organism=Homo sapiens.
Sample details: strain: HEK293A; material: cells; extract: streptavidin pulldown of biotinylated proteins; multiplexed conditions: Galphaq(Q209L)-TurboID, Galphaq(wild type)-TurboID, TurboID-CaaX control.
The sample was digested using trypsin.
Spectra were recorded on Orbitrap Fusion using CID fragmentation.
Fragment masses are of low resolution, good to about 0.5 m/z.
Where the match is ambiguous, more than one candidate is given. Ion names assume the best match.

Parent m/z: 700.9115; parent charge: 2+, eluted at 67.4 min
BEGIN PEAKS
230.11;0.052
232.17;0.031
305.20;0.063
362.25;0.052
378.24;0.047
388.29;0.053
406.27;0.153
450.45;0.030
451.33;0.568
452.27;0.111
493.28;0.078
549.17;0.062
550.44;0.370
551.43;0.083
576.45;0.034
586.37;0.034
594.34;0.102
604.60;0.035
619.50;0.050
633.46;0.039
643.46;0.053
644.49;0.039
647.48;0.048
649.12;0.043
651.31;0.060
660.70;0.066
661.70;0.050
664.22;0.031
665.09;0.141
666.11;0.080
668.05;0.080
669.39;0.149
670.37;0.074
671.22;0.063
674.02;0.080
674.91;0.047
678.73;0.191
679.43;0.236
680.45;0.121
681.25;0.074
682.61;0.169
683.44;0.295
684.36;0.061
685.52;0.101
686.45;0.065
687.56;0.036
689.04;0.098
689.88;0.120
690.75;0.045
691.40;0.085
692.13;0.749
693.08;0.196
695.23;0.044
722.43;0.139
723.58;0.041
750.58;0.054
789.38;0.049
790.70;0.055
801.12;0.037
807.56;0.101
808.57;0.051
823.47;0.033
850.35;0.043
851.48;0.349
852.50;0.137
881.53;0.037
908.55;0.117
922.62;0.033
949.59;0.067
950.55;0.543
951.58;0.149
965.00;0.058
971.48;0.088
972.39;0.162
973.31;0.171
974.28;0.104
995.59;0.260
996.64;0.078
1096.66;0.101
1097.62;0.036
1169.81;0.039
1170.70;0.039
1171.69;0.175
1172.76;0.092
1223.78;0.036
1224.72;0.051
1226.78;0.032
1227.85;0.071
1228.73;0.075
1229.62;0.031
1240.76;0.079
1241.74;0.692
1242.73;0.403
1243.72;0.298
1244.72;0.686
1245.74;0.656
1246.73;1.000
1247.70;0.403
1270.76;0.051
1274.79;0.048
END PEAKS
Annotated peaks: y1 +K[TMTpro] 451.33; y2 +V 550.44; y3 +E 679.43; y4 +Q 807.56; y5 +T 908.55; y6 +S 995.59; b1 +[TMTpro]-T 406.27; b2 +S 493.28; b3 +T 594.34; b4 +Q 722.43; b5 +E 851.48; b6 +V 950.55; b3-H2O 576.45; a1 378.24; a5 823.47; parent-H2O^2 692.13; y1 13C 452.27; y2 13C 551.43; y3 13C 680.45; b4 13C 723.58; y4 13C 808.57; b5 13C 852.50; b6 13C 951.58; y6 13C 996.64
Matches: {"[TMTpro]-TSTQEVK[TMTpro]": "99%"}
Theoretical neutral mass: 1399.8168 Da
Bonds covered: 6 of 6
Organism: Homo sapiens
Observed mass: 1399.808 Da
Residues the ladder does not order: none